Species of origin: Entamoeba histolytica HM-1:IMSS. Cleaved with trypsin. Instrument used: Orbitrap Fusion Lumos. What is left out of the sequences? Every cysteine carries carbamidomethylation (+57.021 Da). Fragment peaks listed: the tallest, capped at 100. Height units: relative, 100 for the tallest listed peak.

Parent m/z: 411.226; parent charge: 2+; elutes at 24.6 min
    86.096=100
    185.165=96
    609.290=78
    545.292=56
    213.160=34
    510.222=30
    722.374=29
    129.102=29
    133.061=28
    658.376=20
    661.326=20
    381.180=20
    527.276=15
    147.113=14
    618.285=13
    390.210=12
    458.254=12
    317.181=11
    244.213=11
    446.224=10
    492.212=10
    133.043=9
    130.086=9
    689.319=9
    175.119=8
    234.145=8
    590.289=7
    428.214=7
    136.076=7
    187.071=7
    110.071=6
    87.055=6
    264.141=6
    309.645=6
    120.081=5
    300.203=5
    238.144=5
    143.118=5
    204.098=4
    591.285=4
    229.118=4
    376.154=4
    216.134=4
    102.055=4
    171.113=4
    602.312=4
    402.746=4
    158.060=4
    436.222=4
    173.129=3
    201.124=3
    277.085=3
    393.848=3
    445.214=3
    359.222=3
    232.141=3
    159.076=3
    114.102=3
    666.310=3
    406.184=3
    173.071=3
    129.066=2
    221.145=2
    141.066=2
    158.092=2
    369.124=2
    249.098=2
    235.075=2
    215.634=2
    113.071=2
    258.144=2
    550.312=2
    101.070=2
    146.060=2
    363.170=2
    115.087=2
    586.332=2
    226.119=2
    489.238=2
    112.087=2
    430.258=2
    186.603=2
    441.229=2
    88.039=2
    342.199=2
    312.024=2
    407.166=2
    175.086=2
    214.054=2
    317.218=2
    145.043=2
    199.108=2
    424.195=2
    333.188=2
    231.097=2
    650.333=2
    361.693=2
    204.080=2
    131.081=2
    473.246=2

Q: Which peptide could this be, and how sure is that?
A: VLVEM[Oxidation]SK
Confidence: 99%
Not ruled out: -

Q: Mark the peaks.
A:
Imm-L/I	86.096
a2	185.165
y5	609.290
y5-CH4SO	545.292
b2	213.160
y4	510.222
y6	722.374
y1-H2O	129.102
y6-CH4SO	658.376
y3	381.180
y1	147.113
y3-CH4SO	317.181
y4-CH4SO	446.224
y4-H2O	492.212
y1-NH3	130.086
y2	234.145
y5-H2O	591.285
int VE	229.118
int VEM[Oxidation]	376.154
y2-H2O	216.134
Imm-E	102.055
int VE-CO	201.124
int EM[Oxidation]	277.085
int M[Oxidation]S	235.075
y3-H2O	363.170
int LVEM[Oxidation]	489.238
int LVE	342.199
y6(2+)	361.693

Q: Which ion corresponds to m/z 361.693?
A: The peak at m/z 361.693 is y6(2+): the last 6 residues (LVEMSK), charge 2+.

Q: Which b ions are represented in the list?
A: b2.

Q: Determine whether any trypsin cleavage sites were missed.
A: None present.

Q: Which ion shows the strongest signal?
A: Ion Imm-L/I is the peak at m/z 86.096: the immonium ion of leucine or isoleucine.